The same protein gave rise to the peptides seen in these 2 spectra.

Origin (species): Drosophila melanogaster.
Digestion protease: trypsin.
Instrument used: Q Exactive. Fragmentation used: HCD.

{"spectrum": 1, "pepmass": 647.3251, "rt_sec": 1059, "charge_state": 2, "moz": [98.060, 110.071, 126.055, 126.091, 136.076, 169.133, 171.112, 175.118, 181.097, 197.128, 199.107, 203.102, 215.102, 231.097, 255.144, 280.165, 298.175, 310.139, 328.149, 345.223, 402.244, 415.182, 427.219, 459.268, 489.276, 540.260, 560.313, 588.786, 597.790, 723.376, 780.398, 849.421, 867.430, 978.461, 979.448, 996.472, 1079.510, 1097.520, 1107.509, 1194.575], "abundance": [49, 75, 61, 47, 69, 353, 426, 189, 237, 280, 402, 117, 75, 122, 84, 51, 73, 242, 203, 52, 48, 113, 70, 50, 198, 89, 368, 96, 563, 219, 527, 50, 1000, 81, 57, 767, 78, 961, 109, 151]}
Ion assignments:
175.118	y1 +R
402.244	y3 +NL
489.276	y4 +S
560.313	y5 +A
723.376	y6 +Y
780.398	y7 +G
867.430	y8 +S
996.472	y9 +E
1097.520	y10 +T
1194.575	y11 +P
597.790	y11^2+
197.128	b2 +VP
298.175	b3 +T
427.219	b4 +E
849.421	y8-H2O
978.461	y9-H2O
979.448	y9-NH3
1079.510	y10-H2O
540.260	y10-H2O^2+
588.786	y11-H2O^2+
280.165	b3-H2O
169.133	a2
171.112	int(PT-CO)
181.097	int(PT-H2O)
199.107	int(PT)
203.102	int(TE-CO)
231.097	int(TE)
310.139	int(PTE-H2O)
328.149	int(PTE)
415.182	int(PTES)
136.076	immonium Y
Peptide candidates: {"VPTESGYASNLR": 0.99}

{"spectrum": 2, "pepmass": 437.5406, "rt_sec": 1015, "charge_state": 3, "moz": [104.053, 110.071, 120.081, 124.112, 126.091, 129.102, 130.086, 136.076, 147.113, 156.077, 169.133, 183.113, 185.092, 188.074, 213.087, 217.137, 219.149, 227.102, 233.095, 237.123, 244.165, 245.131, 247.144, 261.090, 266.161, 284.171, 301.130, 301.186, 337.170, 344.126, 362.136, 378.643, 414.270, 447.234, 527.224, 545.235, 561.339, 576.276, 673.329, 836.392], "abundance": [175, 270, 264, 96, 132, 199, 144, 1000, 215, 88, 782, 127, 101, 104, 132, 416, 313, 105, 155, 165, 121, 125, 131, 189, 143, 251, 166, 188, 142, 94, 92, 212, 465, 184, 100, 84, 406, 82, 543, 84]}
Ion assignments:
147.113	y1 +K
284.171	y2 +H
447.234	y3 +Y
576.276	y4 +E
673.329	y5 +P
337.170	y5^2+
836.392	y6 +Y
245.131	b2 +LM
129.102	y1-H2O
130.086	y1-NH3
266.161	y2-H2O
217.137	a2
227.102	int(PE)
233.095	int(ME-CO)
261.090	int(ME)
301.130	int(YH)
344.126	int(MET-H2O)
362.136	int(MET)
527.224	int(PEYH)
104.053	immonium M
110.071	immonium H
136.076	immonium Y
Peptide candidates: {"LMETYPEYHK": 0.99}

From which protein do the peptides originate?
Larval serum protein 2 (Lsp2, Q24388).

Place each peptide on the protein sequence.
VPTESGYASNLR (289-300), LMETYPEYHK (423-432).

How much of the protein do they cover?
The protein has 701 residues and they cover 22 of them (3%).